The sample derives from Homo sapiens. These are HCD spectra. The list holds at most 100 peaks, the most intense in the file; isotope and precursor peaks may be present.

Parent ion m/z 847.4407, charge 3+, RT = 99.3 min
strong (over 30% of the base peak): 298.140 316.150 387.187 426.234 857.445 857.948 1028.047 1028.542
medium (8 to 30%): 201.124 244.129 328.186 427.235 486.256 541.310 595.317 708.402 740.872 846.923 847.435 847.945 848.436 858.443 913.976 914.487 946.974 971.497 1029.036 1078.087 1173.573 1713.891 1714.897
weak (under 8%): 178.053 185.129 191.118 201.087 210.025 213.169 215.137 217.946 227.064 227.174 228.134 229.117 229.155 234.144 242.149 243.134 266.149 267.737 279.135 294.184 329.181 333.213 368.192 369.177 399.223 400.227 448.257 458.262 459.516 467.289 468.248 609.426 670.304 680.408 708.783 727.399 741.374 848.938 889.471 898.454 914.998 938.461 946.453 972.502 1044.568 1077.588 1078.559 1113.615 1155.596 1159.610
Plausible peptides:
1. DSLAVIDIPGADTLDKLFDHAVSK [90%]
Molecular formula: C113H182N28O38 | Mass error: -6.6 ppm | Explained intensity: 57% | Taxon: Homo sapiens | Neutral mass: 2539.300 Da | Order not fixed by the main ion series: D1-L3, D7-I8, P9-L14, D15-D19, H20-A21, S23-K24
Identified fragments: y2+ +SK at 234.144, y3+ +V at 333.213, y5+ +HA at 541.310, y10+ at 1159.610, y16+ at 1713.891, y16++ at 857.445, y18++ +DI at 971.497, y19++ +I at 1028.047, b3+ +DSL at 316.150, b4+ +A at 387.187, b5+ +V at 486.256, b3-H2O+ at 298.140, b4-H2O+ at 369.177, b5-H2O+ at 468.248, a5+ at 458.262, LA internal at 185.129, SL internal at 201.124, TL internal at 215.137, ID internal at 229.117, DK internal at 244.129, VID internal at 328.186, AVID internal at 399.223, y16++ iso1 at 857.948, y16++ iso2 at 858.443, y19++ iso1 at 1028.542, y19++ iso2 at 1029.036, y16+ iso1 at 1714.897